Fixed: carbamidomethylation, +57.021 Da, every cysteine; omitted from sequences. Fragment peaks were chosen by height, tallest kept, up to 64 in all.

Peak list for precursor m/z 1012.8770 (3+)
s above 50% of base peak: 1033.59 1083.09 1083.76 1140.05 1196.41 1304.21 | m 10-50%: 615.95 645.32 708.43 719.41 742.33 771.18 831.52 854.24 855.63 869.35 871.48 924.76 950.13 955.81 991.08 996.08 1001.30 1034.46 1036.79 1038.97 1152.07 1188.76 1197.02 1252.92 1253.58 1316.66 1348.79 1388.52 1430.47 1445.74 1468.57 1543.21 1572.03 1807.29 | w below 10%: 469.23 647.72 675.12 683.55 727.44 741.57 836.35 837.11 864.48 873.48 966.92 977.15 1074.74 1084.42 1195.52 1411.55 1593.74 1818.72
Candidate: not identified

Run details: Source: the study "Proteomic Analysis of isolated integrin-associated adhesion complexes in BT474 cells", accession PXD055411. This one is from Homo sapiens. The instrument was LTQ FT. Fragment tolerance: 0.5 m/z.